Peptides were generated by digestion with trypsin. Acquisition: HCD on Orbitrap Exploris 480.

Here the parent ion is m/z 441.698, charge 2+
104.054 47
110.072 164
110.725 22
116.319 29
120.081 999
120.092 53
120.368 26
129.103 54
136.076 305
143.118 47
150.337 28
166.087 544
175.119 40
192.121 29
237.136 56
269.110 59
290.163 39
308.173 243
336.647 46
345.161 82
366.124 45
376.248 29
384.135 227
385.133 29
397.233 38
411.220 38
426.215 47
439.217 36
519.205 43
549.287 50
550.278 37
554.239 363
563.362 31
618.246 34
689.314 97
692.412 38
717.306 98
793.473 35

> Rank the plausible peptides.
{"AVHMDYF": 0.85}

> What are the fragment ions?
imm(M) (104.054), imm(H) (110.072), imm(F) (120.081), imm(Y) (136.076), a2 (143.118), y1 (166.087), internal-VH (237.136), internal-HM (269.110), b3-H2O (290.163), b3 (308.173), internal-HMD (384.135), a4 (411.220), b4 (439.217), b5 (554.239), a6 (689.314), b6 (717.306)

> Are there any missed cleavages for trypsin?
Zero.

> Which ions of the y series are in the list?
y1.

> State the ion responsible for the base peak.
The m/z 120.081 peak is imm(F), meaning the immonium ion of phenylalanine.